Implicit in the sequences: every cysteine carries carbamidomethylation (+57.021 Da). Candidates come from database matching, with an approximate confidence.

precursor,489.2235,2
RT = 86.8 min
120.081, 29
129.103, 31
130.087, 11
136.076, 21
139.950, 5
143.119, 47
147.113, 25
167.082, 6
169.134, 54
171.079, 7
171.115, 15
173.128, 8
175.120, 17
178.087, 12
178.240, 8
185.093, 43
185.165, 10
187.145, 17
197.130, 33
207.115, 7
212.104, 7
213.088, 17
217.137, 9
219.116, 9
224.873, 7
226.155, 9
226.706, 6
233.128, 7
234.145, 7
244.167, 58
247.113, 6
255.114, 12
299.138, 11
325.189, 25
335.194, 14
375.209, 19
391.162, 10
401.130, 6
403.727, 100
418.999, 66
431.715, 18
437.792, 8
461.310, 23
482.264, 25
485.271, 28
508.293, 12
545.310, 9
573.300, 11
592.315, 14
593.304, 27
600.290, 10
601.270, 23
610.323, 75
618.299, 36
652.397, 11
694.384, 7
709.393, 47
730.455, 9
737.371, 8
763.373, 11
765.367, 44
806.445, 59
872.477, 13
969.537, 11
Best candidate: DPFQDMPK
Estimated confidence: very strong, 99%
Mods: none; Monoisotopic mass: 976.4324 Da; Precursor mass error: +0.0 ppm; Share of listed intensity explained: 28%; Source protein: Probable elongation factor 1-gamma (eef-1G, P54412); Residues: 241-248; Species: Caenorhabditis elegans; Stretches of unproven order: Q4-D5
Identified fragments: 120.081: Imm-F, 129.103: y1-H2O, 130.087: y1-NH3, 147.113: y1, 185.093: a2, 213.088: b2, 226.155: y2-H2O, 244.167: y2, 375.209: y3, 391.162: int. FQD, 431.715: y7++, 600.290: y5-H2O, 601.270: y5-NH3, 618.299: y5, 765.367: y6

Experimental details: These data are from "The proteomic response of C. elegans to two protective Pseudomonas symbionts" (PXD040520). Sampled organism(s): Caenorhabditis elegans. Conditions of this sample: material: whole body; genotype: wild type; treatment: Pseudomonas lurida MYb11; time: 12 h post L4 (young adult); medium: peptone-free medium plates. Enzymatic digestion was performed using trypsin. Acquired on Orbitrap Fusion Lumos with HCD.